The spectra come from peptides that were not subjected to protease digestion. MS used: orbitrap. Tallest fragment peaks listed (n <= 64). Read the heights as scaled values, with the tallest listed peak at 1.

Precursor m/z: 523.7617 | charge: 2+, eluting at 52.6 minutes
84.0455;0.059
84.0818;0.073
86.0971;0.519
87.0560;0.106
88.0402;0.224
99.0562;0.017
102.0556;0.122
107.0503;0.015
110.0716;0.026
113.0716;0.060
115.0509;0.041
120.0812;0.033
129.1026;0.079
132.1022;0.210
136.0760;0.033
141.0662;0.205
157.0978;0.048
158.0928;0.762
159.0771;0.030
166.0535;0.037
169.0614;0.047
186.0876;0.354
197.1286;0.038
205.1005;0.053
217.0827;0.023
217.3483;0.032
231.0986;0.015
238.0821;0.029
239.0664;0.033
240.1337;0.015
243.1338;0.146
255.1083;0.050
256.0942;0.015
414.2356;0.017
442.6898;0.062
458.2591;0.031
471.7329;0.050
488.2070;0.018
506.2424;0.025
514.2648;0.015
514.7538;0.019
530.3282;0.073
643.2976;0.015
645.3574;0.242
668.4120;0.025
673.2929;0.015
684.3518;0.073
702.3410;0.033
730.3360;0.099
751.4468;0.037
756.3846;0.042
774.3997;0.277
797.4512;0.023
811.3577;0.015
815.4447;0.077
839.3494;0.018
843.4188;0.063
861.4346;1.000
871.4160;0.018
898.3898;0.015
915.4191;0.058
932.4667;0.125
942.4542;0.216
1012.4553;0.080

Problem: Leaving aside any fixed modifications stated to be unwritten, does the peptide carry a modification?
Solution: No reportable modification.

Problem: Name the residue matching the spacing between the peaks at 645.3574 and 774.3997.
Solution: Spacing 129.0423 -> glutamate (E), residue mass 129.0426.

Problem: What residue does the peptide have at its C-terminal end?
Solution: The residue is leucine or isoleucine (L/I).

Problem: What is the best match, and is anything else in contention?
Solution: NASEDRLEL
Match confidence: 99%

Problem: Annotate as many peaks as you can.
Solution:
84.0455  imm. E-H2O
86.0971  imm. L/I
87.0560  a1
88.0402  imm. D
102.0556  imm. E
132.1022  y1
141.0662  int(AS-H2O)
158.0928  a2
159.0771  int(AS)
169.0614  b2-NH3
186.0876  b2
217.0827  int(SE)
243.1338  y2-H2O
255.1083  b3-H2O
256.0942  b3-NH3
488.2070  int(SEDR)
514.2648  int(EDRL)
514.7538  prec-H2O++
530.3282  y4
645.3574  y5
673.2929  b6
756.3846  y6-H2O
774.3997  y6
843.4188  y7-H2O
861.4346  y7
898.3898  b8-NH3
915.4191  b8
932.4667  y8

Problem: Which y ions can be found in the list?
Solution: y1, y4, y5, y6, y7 and y8.

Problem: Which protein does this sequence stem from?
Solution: Deubiquitinating protein VCPIP1 (VCPIP1, Q96JH7), residues 953 to 961.